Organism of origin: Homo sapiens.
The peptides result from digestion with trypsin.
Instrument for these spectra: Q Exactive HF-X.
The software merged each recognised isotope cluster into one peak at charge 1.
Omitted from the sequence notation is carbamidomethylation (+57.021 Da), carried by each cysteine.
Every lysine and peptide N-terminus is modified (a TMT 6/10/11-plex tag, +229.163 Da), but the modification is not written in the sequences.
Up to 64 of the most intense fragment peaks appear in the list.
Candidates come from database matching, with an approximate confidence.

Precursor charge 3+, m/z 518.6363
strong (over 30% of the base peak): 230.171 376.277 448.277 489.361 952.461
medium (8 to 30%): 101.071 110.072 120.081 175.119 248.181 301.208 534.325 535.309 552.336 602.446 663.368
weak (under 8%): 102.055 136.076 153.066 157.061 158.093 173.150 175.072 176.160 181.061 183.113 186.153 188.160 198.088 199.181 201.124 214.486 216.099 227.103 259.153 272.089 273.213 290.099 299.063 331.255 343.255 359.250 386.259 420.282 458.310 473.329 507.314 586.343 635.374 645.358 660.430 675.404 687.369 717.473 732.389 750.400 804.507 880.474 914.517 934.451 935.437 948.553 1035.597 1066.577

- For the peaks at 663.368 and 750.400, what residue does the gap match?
  Difference 87.032, in line with serine (S) (residue mass 87.032).

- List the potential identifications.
  AFSQSSDLIK
Estimated confidence: 0.99
Other contenders: n/a

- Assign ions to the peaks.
  376.277: y1
489.361: y2
230.171: tag ion
448.277: b2
952.461: b7
301.208: b1
535.309: b3
120.081: immonium F
663.368: b4
602.446: y3
101.071: immonium Q
717.473: y4
635.374: a4
732.389: b5-18
273.213: a1
645.358: b4-18
420.282: a2
157.061: int(SS-18)
507.314: a3
272.089: int(SSD-18)
750.400: b5
198.088: int(SQ-18)
290.099: int(SSD)
804.507: y5
359.250: y1-17
935.437: b7-17
175.072: int(SS)
934.451: b7-18
216.099: int(SQ)

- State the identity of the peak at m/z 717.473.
  m/z 717.473 is assigned as y4, that is, the last 4 residues (DLIK), charge 1+.